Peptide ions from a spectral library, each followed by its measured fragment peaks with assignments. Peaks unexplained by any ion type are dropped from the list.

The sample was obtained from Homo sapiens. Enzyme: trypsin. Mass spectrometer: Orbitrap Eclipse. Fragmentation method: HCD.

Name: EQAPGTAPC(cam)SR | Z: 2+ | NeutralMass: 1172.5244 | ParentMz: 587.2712
ProductMz,I(rel),ion
155.081,4.43,internal-PG
175.118,4.49,y1
238.118,4.86,internal-PGT-H2O
240.098,44.02,b2-H2O
256.129,5.46,internal-PGT
258.107,21.95,b2
311.136,17.94,b3-H2O
327.167,5.15,internal-APGT
329.146,9.60,b3
414.197,11.54,y8-H2O++
423.202,34.55,y8++
458.720,7.53,y9++
502.210,7.17,y4-NH3
519.236,32.28,y4
590.274,15.32,y5
691.322,9.50,y6
730.336,2.65,y7-H2O
748.341,23.14,y7
827.385,4.21,y8-H2O
828.377,4.63,y8-NH3
845.394,100.00,y8
916.431,25.07,y9
Est. probability: 99%

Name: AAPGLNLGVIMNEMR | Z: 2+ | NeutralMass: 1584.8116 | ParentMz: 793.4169
ProductMz,I(rel),ion
155.081,16.80,internal-PG
175.118,6.92,y1
268.167,14.21,internal-PGL
306.160,9.99,y2
495.294,12.25,internal-PGLNL
680.292,14.29,y5
713.869,7.93,y13-NH3++
714.370,8.26,y13-NH3++ M+1
722.381,100.00,y13++
784.409,4.42,prec-H2O++
892.441,13.18,y7
949.462,69.24,y8
1062.543,22.23,y9
1176.588,32.81,y10
1289.652,4.72,y11
1346.714,10.89,y12
1443.751,6.11,y13
Est. probability: 99%